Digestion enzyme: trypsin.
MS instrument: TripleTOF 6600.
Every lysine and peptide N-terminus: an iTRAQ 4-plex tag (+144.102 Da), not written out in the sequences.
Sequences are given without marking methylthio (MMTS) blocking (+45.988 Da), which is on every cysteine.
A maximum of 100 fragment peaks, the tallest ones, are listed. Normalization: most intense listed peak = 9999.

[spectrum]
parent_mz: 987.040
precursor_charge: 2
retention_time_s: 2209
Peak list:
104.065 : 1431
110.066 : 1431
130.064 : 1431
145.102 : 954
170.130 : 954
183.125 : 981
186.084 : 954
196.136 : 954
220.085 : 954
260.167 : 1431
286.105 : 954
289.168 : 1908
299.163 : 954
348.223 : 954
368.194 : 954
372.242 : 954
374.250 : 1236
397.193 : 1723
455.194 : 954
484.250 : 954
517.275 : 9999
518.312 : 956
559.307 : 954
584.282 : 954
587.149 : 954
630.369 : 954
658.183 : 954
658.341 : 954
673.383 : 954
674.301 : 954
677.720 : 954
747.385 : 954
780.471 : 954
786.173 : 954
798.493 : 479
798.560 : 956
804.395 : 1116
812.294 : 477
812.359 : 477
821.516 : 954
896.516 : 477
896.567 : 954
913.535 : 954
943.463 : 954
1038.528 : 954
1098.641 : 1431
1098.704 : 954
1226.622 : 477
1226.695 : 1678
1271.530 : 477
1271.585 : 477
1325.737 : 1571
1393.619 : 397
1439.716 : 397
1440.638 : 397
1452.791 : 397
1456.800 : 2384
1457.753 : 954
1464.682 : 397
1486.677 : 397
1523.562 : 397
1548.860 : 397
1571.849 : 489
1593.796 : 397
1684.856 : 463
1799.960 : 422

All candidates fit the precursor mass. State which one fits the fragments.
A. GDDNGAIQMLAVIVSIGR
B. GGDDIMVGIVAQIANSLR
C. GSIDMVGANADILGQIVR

Option C. Counting the matched b and y ions gives 1 for A, 1 for B and 12 for C.

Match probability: 99%
Peaks accounted for:
  798.493 y7
  913.535 y8
  1098.641 y10
  1226.695 y12
  1325.737 y13
  1456.800 y14
  1571.849 y15
  1684.856 y16
  289.168 b2
  517.275 b4
  747.385 b6
  804.395 b7
  896.516 y8-NH3
  1439.716 y14-NH3
  1271.585 b12-NH3
  374.250 a3